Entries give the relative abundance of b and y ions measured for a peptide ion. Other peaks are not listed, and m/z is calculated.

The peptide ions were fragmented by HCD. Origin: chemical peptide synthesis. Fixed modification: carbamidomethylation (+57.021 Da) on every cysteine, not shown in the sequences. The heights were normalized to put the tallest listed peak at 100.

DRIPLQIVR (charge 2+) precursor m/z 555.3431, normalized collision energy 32
  (175.119,21) y1
  (272.135,10) b2
  (274.187,1) y2
  (362.211,4) b6++
  (363.237,6) y6++
  (385.219,4) b3
  (387.271,1) y3
  (418.753,2) b7++
  (419.779,1) y7++
  (497.830,100) y8++
  (515.330,2) y4
  (595.356,3) b5
  (628.414,2) y5
  (723.415,7) b6
  (725.467,25) y6
  (836.499,6) b7
  (838.551,10) y7
  (935.567,7) b8

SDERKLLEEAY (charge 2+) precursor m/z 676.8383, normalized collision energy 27
  (182.081,32) y1
  (203.066,9) b2
  (253.118,23) y2
  (382.161,9) y3
  (486.261,14) b8++
  (488.210,5) b4
  (511.287,9) y8++
  (550.783,41) b9++
  (575.809,95) y9++
  (586.301,100) b10++
  (616.305,9) b5
  (729.389,14) b6
  (842.473,23) b7
  (971.516,23) b8
  (1021.568,9) y8
  (1100.558,14) b9
  (1171.595,9) b10

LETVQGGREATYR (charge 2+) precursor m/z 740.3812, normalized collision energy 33
  (175.119,50) y1
  (243.134,50) b2
  (344.182,50) b3
  (510.267,25) y4
  (619.318,100) y11++

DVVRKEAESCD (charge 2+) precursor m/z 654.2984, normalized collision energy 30
  (215.103,37) b2
  (294.075,100) y2
  (381.107,66) y3
  (464.248,17) b8++
  (470.272,19) b4
  (507.764,25) b9++
  (547.251,21) y9++
  (581.187,13) y5
  (587.780,74) b10++
  (596.785,93) y10++
  (598.367,20) b5
  (727.410,39) b6
  (798.447,34) b7
  (927.489,89) b8
  (994.426,9) y8
  (1014.521,54) b9
  (1093.494,12) y9

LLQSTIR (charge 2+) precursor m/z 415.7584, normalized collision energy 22
  (175.119,5) y1
  (227.175,30) b2
  (288.203,3) y2
  (302.674,12) y5++
  (355.234,5) b3
  (359.216,9) y6++
  (389.251,4) y3
  (476.283,29) y4
  (604.341,100) y5
  (717.425,15) y6

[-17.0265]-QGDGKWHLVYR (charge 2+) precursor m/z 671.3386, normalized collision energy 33
  (169.061,2) b2
  (175.119,31) y1
  (284.088,4) b3
  (338.182,29) y2
  (344.200,8) y5++
  (437.251,44) y3
  (469.204,11) b5
  (501.288,6) y7++
  (529.798,26) y8++
  (550.335,51) y4
  (587.312,2) y9++
  (655.283,22) b6
  (687.394,100) y5
  (792.342,16) b7
  (873.473,79) y6
  (905.426,12) b8
  (1004.495,6) b9
  (1167.558,3) b10

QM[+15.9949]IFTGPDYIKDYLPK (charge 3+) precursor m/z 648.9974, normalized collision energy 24
  (147.113,6) y1
  (244.166,40) y2
  (276.101,16) b2
  (357.250,2) y3
  (382.221,3) y6++
  (389.185,6) b3
  (438.763,2) y7++
  (520.313,15) y4
  (536.254,2) b4
  (626.335,13) y10++
  (635.340,10) y5
  (654.845,85) y11++
  (694.323,1) b6
  (705.369,100) y12++
  (713.340,2) b12++
  (763.435,8) y6
  (778.903,76) y13++
  (835.445,43) y14++
  (876.519,4) y7
  (906.403,3) b8
  (908.963,3) y15++
  (1039.582,2) y8

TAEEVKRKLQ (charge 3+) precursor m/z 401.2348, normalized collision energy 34
  (147.076,65) y1
  (173.092,76) b2
  (260.160,16) y2
  (302.135,2) b3
  (336.729,10) y5++
  (386.264,51) y6++
  (388.255,10) y3
  (450.785,39) y7++
  (515.306,99) y8++
  (528.314,5) b9++
  (544.357,26) y4
  (550.825,100) y9++
  (672.452,45) y5
  (771.520,30) y6
  (900.562,19) y7
  (1029.605,1) y8

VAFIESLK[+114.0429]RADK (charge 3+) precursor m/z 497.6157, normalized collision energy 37
  (147.113,41) y1
  (171.113,62) b2
  (262.140,14) y2
  (318.181,8) b3
  (333.177,8) y3
  (366.212,4) y5++
  (422.754,9) y6++
  (466.270,45) y7++
  (489.278,26) y4
  (530.791,70) y8++
  (587.333,60) y9++
  (660.867,41) y10++
  (696.386,27) y11++
  (731.416,35) y5
  (844.500,24) y6
  (931.532,75) y7
  (1060.575,100) y8
  (1173.659,19) y9

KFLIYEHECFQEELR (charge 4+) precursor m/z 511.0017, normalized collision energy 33
  (175.119,64) y1
  (276.171,12) b2
  (288.203,80) y2
  (389.255,27) b3
  (417.246,63) y3
  (466.255,15) b7++
  (502.339,15) b4
  (530.777,33) b8++
  (546.288,100) y4
  (610.792,67) b9++
  (624.277,2) y9++
  (665.402,3) b5
  (674.347,19) y5
  (684.326,13) b10++
  (748.356,6) b11++
  (794.445,6) b6
  (931.504,6) b7
  (1060.546,6) b8